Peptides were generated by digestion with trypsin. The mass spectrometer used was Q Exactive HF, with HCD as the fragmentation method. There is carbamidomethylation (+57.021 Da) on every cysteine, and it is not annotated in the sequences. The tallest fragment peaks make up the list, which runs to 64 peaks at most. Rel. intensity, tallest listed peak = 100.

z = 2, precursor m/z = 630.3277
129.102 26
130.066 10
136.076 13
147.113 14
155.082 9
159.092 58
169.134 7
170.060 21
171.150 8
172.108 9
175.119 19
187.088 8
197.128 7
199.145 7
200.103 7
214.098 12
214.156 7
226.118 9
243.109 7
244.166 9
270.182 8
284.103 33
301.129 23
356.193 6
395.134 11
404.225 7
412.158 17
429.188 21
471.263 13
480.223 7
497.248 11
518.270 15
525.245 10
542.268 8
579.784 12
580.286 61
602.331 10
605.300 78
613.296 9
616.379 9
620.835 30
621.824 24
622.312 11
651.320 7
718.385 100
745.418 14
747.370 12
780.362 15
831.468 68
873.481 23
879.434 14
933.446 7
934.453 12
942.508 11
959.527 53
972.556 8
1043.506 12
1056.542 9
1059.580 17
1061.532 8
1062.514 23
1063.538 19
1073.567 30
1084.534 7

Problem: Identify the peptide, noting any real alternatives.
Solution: WNQLLSNSAAR [99%]

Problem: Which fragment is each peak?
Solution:
  159.092 Imm-W
  175.119 y1
  243.109 internal NQ
  284.103 b2-NH3
  301.129 b2
  356.193 internal NQL
  404.225 y4
  412.158 b3-NH3
  429.188 b3
  471.263 y9-H2O++
  518.270 y5
  525.245 b4-NH3
  542.268 b4
  605.300 y6
  718.385 y7
  831.468 y8
  942.508 y9-NH3
  959.527 y9
  1056.542 y10-NH3
  1073.567 y10

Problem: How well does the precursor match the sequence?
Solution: Compared with the calculated m/z (630.3282), the error amounts to -0.8 ppm.

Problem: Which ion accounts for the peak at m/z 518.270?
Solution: Ion y5 is the peak at m/z 518.270: the last 5 residues (NSAAR), charge 1+.

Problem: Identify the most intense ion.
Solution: m/z 718.385 is identified as y7, representing the last 7 residues (LSNSAAR), charge 1+.